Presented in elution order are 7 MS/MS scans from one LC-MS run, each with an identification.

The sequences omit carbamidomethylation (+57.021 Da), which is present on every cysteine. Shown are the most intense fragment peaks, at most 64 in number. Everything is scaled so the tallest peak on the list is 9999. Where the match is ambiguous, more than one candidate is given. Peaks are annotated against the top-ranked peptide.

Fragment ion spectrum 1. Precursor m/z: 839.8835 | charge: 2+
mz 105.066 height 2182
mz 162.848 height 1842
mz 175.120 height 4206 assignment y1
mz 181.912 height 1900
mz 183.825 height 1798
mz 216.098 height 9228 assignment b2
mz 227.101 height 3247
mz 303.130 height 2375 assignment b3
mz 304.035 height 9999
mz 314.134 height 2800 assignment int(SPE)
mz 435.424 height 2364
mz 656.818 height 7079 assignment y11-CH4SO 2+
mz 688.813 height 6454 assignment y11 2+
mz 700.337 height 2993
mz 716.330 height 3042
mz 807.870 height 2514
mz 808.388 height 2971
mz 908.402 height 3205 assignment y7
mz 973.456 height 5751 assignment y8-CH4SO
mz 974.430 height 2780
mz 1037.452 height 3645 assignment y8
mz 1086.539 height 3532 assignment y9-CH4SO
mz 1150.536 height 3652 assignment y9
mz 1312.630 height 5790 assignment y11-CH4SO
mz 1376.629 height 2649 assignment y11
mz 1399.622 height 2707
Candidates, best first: {"SQSPEIEKDDM[+15.9949]IDR": "fairly confident"}
Precursor mass error: +0.5 ppm | Observed mass: 1677.752 Da

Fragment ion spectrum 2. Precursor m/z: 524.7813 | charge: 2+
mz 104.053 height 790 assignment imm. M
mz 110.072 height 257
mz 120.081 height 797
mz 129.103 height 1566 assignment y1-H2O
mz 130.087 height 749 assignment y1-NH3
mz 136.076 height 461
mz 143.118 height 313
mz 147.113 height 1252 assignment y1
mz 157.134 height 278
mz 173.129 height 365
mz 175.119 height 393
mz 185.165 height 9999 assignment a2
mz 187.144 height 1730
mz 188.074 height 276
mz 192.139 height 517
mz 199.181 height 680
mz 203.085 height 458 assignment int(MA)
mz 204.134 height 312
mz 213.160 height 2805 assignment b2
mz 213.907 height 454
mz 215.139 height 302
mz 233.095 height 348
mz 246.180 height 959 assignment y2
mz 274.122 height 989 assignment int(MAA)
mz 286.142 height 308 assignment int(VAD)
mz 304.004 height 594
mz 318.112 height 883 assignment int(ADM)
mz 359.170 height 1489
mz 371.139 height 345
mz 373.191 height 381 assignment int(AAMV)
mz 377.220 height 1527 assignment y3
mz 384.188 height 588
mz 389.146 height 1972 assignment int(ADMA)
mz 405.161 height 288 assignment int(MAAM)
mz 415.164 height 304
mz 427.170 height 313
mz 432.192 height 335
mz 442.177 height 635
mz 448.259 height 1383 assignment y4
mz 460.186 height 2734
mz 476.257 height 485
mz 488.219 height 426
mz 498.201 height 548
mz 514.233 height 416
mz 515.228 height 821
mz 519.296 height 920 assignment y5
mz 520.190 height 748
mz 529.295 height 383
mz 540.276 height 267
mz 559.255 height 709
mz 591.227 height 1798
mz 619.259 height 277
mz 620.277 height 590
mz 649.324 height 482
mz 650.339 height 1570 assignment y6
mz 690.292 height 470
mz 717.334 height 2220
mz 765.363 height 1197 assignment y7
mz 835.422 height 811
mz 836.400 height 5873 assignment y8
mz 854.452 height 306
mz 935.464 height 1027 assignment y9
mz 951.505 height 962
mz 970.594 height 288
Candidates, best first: {"IVADMAAMVK": "confident"}
Precursor mass error: +2.3 ppm | Observed mass: 1047.548 Da

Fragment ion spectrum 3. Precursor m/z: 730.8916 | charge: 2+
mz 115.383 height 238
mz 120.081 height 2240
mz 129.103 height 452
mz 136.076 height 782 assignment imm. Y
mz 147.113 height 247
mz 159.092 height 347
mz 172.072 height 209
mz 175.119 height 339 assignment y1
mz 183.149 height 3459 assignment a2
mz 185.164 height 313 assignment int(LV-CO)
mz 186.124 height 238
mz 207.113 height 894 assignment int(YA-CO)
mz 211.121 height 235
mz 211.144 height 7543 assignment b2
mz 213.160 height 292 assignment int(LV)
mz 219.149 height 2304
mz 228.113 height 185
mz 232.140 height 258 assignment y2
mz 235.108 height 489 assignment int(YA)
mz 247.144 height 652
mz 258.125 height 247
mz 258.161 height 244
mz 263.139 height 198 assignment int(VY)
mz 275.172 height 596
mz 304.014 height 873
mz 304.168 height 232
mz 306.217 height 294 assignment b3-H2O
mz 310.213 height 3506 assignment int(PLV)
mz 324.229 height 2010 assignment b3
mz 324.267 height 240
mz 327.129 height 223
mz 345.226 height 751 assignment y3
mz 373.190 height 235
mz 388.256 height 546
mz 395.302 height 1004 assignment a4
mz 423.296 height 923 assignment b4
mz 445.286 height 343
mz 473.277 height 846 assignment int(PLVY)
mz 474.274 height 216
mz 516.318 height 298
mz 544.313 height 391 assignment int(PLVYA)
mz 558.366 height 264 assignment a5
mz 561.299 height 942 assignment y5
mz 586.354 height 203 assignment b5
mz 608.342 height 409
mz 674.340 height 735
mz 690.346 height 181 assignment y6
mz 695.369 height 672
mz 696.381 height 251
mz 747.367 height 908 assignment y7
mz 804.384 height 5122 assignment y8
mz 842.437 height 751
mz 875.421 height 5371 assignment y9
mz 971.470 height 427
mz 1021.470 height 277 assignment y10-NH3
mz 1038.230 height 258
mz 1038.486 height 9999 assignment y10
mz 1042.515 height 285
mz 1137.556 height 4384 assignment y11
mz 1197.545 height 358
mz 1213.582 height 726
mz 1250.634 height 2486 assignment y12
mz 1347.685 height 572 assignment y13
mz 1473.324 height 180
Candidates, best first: {"IPLVYAGGESEIGR": "confident"}
Precursor mass error: +1.1 ppm | Protein: Alkanesulfonate monooxygenase (HCBAA847_2293, A0AAI8QI79) | Location: 176-189 | Observed mass: 1459.769 Da
Likely co-fragmented peptide: FVGNAEFSGYIGAK, charge 2, m/z 730.37; its peaks: 147.113 y1; 247.144 b2; 275.172 y3; 304.168 b3; 388.256 y4; 608.342 y6; 695.369 y7; 842.437 y8; 1042.515 y10; 1213.582 y12

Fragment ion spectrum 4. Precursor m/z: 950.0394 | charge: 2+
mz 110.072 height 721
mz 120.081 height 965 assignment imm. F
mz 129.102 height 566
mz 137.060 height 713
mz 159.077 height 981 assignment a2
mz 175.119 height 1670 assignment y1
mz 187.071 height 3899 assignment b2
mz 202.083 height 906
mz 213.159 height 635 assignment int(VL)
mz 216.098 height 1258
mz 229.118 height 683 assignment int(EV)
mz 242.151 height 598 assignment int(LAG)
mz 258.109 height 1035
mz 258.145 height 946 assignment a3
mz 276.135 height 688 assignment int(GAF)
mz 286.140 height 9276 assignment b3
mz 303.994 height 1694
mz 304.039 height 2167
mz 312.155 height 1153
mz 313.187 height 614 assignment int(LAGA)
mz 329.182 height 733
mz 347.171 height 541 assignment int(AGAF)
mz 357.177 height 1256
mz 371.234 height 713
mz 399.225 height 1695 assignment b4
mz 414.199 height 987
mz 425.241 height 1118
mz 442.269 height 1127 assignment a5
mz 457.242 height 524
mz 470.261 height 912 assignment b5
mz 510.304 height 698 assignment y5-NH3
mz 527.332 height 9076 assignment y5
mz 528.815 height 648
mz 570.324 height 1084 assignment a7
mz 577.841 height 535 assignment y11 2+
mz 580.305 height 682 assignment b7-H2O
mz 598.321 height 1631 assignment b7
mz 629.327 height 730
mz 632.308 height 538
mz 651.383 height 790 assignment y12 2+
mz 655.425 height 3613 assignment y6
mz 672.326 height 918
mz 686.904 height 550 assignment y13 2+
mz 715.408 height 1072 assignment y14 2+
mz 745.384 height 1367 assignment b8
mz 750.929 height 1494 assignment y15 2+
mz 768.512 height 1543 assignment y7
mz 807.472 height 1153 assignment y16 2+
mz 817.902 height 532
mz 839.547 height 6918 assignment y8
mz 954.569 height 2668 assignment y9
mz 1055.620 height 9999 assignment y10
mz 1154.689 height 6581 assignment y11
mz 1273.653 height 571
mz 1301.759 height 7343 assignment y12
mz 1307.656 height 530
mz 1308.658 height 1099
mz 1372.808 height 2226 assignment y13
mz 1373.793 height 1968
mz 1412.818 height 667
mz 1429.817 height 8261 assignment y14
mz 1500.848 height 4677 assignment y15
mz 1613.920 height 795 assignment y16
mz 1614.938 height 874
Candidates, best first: {"GEVLAGAFVTDAIKPGVVR": "confident"}
Precursor mass error: +0.9 ppm | Protein: Biotin sulfoxide reductase (bisC, A0AAI8MPH3) | Location: 742-760 | Observed mass: 1898.064 Da

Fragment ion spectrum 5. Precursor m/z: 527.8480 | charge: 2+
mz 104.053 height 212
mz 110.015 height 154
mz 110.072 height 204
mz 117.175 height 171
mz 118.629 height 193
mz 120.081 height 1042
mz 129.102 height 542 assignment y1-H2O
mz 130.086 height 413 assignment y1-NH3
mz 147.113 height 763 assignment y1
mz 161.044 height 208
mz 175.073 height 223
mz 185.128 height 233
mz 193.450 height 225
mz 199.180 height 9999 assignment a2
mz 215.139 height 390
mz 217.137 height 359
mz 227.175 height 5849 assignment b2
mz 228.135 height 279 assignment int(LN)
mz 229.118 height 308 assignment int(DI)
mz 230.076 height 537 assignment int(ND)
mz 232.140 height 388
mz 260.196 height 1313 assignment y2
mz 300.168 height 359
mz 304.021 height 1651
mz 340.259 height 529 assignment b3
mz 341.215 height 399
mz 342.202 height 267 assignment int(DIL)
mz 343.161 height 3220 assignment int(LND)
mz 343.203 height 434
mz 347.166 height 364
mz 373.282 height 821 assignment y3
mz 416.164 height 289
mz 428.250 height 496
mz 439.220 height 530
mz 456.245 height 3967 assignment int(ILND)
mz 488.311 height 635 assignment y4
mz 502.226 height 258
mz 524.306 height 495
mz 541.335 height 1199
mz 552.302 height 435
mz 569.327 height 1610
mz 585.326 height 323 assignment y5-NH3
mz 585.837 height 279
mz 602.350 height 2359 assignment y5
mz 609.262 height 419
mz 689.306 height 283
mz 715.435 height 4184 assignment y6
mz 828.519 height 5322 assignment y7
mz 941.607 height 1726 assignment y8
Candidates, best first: {"ILILNDILK": "confident"}
Precursor mass error: +1.6 ppm | Protein: Type II restriction endonuclease (HCBAA847_0473, A0AAI8MLI5) | Location: 161-169 | Observed mass: 1053.681 Da

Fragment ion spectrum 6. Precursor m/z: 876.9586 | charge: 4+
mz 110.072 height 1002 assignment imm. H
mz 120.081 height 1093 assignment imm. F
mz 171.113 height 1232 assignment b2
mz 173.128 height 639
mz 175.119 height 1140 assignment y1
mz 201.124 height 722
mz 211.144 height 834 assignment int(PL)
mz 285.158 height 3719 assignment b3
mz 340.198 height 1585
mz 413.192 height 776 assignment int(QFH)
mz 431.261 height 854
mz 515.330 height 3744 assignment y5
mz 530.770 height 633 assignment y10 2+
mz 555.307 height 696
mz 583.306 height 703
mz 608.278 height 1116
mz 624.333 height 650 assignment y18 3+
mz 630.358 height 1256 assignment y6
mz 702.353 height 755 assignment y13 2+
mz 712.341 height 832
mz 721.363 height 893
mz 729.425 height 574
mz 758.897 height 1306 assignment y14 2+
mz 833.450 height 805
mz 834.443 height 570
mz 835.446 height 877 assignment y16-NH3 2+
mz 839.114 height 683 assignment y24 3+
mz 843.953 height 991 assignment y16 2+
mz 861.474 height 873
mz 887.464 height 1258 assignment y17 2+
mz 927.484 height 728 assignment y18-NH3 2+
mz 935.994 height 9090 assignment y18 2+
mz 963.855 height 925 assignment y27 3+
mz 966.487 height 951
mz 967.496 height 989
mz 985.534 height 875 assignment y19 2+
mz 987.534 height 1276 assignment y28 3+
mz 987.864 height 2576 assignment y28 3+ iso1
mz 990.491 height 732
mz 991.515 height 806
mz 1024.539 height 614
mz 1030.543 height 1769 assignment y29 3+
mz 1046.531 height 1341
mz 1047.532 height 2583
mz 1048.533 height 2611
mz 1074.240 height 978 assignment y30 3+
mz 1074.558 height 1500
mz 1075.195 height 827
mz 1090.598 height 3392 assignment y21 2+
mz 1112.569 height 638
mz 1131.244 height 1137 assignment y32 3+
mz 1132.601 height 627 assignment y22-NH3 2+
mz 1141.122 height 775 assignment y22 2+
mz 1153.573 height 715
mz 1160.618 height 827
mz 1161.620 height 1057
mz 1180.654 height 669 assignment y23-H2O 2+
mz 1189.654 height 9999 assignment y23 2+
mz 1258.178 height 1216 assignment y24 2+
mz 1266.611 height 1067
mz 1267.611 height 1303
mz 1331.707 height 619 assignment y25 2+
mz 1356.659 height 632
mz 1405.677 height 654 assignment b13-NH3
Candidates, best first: {"LGNMEAVQFHPTPLVPSGILLTEGCRGDGGILR": "confident"}
Precursor mass error: +1.0 ppm | Protein: Fumarate reductase flavoprotein subunit (frdA, A0AAI8MPC7) | Location: 248-280 | Observed mass: 3503.805 Da

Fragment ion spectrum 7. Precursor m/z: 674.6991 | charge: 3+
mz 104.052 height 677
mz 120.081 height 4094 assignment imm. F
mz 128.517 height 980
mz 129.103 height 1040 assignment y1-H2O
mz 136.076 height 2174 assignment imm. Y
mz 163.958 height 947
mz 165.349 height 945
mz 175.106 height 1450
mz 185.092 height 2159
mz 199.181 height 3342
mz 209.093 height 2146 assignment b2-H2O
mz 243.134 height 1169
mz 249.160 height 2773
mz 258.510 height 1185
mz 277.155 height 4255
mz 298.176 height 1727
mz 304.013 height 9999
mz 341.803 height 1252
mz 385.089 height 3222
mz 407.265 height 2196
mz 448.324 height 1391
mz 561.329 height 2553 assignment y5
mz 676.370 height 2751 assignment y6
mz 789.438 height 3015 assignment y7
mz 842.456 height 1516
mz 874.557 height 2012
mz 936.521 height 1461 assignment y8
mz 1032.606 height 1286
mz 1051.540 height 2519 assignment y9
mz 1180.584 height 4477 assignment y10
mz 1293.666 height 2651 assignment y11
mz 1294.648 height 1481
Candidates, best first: {"EPIIYLIEDFIDTQGKK": "fairly confident"}
Precursor mass error: +1.7 ppm | Protein: CTP synthase (pyrG, A0AAI8MLV7) | Location: 409-425 | Observed mass: 2021.075 Da

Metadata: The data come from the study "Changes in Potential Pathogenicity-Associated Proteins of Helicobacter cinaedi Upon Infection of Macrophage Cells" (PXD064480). Sample: Helicobacter cinaedi CCUG 18818 = ATCC BAA-847. Sample details: strain: ATCC BAA-847. The digestion used trypsin. Measurements were performed with Q Exactive HF as the instrument.